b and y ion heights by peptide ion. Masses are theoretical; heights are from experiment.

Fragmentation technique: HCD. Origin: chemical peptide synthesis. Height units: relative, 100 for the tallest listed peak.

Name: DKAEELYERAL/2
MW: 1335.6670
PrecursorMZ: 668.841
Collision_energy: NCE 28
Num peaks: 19
132.102 2 y1+
203.139 2 y2+
244.129 45 b2+
315.166 31 b3+
359.240 15 y3+
444.209 20 b4+
488.283 20 y4+
567.775 16 b9++
573.251 13 b5+
603.293 18 b10++
611.327 37 y10++
651.346 55 y5+
686.336 12 b6+
764.430 48 y6+
849.399 4 b7+
893.473 52 y7+
978.441 3 b8+
1022.515 65 y8+
1093.552 100 y9+

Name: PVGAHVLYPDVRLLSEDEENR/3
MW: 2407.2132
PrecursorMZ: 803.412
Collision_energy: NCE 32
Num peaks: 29
175.119 5 y1+
197.128 4 b2+
254.150 8 b3+
289.162 11 y2+
325.187 6 b4+
418.204 3 y3+
462.246 16 b5+
547.247 13 y4+
561.314 11 b6+
630.813 1 y10++
662.274 3 y5+
674.398 7 b7+
680.347 100 y11++
737.860 1 y12++
786.387 10 y13++
809.459 1 b15++
837.462 6 b8+
867.918 12 y14++
878.349 4 y7+
924.460 29 y15++
973.995 20 y16++
991.433 2 y8+
1042.524 11 y17++
1049.542 7 b10+
1078.043 2 y18++
1104.517 3 y9+
1106.553 8 y19++
1156.088 2 y20++
1359.686 1 y11+

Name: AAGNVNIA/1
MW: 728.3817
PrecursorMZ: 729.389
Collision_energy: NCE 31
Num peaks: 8
143.081 24 b2+
200.103 11 b3+
203.139 10 y2+
314.146 80 b4+
317.182 6 y3+
413.214 100 b5+
527.257 56 b6+
640.341 54 b7+

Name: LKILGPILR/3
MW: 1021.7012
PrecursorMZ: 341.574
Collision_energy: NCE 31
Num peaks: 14
175.119 49 y1+
242.186 18 b2+
249.674 40 y4++
278.184 2 y5++
288.203 100 y2+
355.270 11 b3+
401.287 98 y3+
455.316 3 y8++
498.340 32 y4+
525.376 21 b5+
555.361 37 y5+
622.429 2 b6+
668.445 34 y6+
781.529 11 y7+

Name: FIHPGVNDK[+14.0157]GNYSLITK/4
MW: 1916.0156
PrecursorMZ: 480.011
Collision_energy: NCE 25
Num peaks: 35
147.113 20 y1+
181.126 6 y3++
199.613 1 b3++
237.668 7 y4++
248.160 50 y2+
261.160 4 b2+
276.650 10 b5++
281.184 4 y5++
326.184 2 b6++
361.245 61 y3+
362.716 2 y6++
398.219 74 b3+
398.540 4 b11+++
474.329 64 y4+
481.905 6 b13+++
507.275 100 y14+++
519.303 4 y9++
540.285 2 b10++
552.293 22 b5+
552.962 45 y15+++
561.361 29 y5+
576.817 20 y10++
590.656 32 y16+++
597.307 88 b11++
633.838 68 y11++
651.361 9 b6+
678.838 78 b12++
683.372 12 y12++
711.883 20 y13++
722.354 40 b13++
724.424 2 y6+
760.409 96 y14++
765.404 3 b7+
778.896 16 b14++
895.488 4 y8+

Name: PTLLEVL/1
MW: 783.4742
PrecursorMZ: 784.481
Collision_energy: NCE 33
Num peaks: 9
132.102 3 y1+
199.108 37 b2+
231.170 8 y2+
312.192 100 b3+
360.213 2 y3+
425.276 47 b4+
473.297 2 y4+
554.318 92 b5+
653.387 27 b6+

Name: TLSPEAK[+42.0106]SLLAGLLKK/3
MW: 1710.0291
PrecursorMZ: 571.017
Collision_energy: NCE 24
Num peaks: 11
215.139 13 b2+
302.171 4 b3+
558.397 1 y5+
592.392 1 y11++
629.434 2 y6+
656.914 1 y12++
705.440 34 y13++
742.519 2 y7+
748.956 100 y14++
805.498 2 y15++
942.635 1 y9+

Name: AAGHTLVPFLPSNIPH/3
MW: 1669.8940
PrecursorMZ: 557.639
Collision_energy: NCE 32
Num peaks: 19
156.077 28 y1+
253.130 100 y2+
332.674 69 y6++
337.162 4 b4+
366.214 4 y3+
374.211 33 b8++
389.216 7 y7++
438.210 5 b5+
447.745 3 b9++
480.257 7 y4+
511.277 4 y9++
551.294 20 b6+
567.289 17 y5+
650.362 80 b7+
664.341 72 y6+
747.415 3 b8+
777.425 7 y7+
894.483 40 b9+
1007.567 7 b10+

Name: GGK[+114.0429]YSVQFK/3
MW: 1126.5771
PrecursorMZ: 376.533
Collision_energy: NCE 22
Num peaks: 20
115.050 36 b2+
147.113 13 y1+
179.098 10 b3++
211.624 5 y3++
261.158 10 y4++
294.181 36 y2+
304.145 9 b5++
304.674 5 y5++
353.680 3 b6++
357.188 77 b3+
386.205 13 y6++
422.240 63 y3+
507.274 54 y7++
520.251 11 b4+
521.308 79 y4+
535.785 14 y8++
607.283 24 b5+
608.340 100 y5+
706.352 5 b6+
771.404 41 y6+